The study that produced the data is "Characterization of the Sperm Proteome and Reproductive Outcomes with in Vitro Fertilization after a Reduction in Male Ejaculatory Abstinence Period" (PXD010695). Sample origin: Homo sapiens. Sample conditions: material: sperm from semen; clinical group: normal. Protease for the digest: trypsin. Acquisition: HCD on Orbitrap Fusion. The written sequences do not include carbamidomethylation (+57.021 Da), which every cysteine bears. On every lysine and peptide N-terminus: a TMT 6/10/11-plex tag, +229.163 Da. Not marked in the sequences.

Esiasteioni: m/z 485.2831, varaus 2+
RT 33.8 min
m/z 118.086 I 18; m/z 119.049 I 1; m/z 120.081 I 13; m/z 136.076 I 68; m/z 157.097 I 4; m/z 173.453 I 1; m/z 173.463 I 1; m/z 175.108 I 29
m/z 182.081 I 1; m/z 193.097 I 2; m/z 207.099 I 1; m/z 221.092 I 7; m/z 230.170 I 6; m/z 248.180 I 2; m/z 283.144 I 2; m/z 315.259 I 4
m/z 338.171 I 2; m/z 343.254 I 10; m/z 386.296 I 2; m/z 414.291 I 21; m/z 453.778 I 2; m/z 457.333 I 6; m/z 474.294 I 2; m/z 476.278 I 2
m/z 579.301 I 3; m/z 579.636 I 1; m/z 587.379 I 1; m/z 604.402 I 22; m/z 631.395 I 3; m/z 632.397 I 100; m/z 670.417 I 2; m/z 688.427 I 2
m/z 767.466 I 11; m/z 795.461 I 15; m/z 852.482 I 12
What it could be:
#1 LAAFYGV - 98%
Mods: only the fixed ones; Residues whose order the peaks leave open: A3-F4
Matched peaks: 118.086 is y1, 120.081 is imm(F), 136.076 is imm(Y), 157.097 is y2-H2O, 175.108 is y2, 193.097 is YG-CO internal, 221.092 is YG internal, 230.170 is intact tag, 315.259 is a1, 338.171 is y3, 343.254 is b1, 386.296 is a2, 414.291 is b2, 457.333 is a3, 476.278 is precursor-H2O²⁺, 604.402 is a4, 632.397 is b4, 767.466 is a5, 795.461 is b5, 852.482 is b6